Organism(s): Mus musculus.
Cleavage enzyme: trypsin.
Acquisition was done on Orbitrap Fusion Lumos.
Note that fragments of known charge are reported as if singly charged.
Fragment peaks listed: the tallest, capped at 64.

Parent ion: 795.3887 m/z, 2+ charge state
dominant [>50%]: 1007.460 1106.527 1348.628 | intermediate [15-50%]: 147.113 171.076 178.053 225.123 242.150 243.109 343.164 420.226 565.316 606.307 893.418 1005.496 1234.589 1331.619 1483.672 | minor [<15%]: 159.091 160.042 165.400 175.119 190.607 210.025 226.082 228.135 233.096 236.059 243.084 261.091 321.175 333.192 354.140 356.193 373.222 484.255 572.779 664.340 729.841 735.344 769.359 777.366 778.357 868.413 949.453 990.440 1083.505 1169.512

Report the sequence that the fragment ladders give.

The precursor appears at m/z 795.3887 with charge 2+; its neutral mass is 1588.763 Da.

The y-ion series, read from the C-terminus, with a start of 19.018 (water plus a proton):
y1 147.113: +128.095 = K
y2 333.192: +186.079 = W
y3 420.226: +87.034 = S
y4 606.307: +186.081 = W
y5 735.344: +129.037 = E
y7 893.418: +158.074 = a gap, perhaps A + S, or G + T
y8 1007.460: +114.042 = N
y9 1106.527: +99.067 = V
y10 1234.589: +128.062 = Q
y11 1348.628: +114.039 = N
Delta mass, final y ion to intact peptide (MH+): 241.14 = a gap, perhaps L/I + Q

Series: b; read from: N-terminus; start: a proton (1.007):
b2 242.150: +241.143 = a gap, perhaps L/I + Q
b3 356.193: +114.043 = N
b4 484.255: +128.062 = Q

Partial sequence: (241.143 Da)NQVN(158.074 Da)EWSWK.

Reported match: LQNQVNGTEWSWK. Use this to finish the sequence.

The gap of 241.143 is LQ, calculated 241.143.
The gap of 158.074 is GT, calculated 158.069.
Its calculated mass is 1588.763 Da, and the precursor gives 1588.763.

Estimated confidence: confident, 99%
Interpreted peaks:
y8 1007.46
y11 1348.63
y9 1106.53
b2 242.15
y7 893.42
y4 606.31
internal-QN 243.11
y3 420.23
y1 147.11
b2-NH3 225.12
y10 1234.59
y2 333.19
b3 356.19
y5 735.34
y12-H2O++ 729.84
Imm-W 159.09
y8-NH3 990.44
b4 484.26
internal-QV 228.14